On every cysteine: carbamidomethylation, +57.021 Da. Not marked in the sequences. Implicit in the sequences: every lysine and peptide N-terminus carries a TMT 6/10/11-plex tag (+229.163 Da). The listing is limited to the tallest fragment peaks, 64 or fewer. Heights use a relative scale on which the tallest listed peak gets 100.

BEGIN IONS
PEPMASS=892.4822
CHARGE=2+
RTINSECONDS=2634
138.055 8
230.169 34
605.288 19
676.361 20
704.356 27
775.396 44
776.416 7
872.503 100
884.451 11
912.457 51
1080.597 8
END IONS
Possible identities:
1) TCNVAHPPSNTK, 0.90
Modified residues: only the fixed ones; Elemental formula: C70[13C]8H128N20[15N]2O23S; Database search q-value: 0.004; Peptide ends: one end was not made by the enzyme; Order not fixed by the main ion series: T1-N3, P7-K12
Peak identities:
230.169	whole tag
605.288	b3
676.361	a4
704.356	b4
775.396	b5
872.503	y6
912.457	b6
1080.597	y8

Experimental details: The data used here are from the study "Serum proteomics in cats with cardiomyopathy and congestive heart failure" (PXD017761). Sample: Felis catus. The study looks for serum protein biomarkers of feline primary cardiomyopathy with congestive heart failure. Serum from cats with cardiomyopathy and congestive heart failure, cats with asymptomatic cardiomyopathy and healthy cats was compared by TMT-based quantitative proteomics. Each run is a TMT sixplex pool of five samples plus a pooled internal standard. The sample: material: serum. Protease used: trypsin. The mass spectrometer was Q Exactive.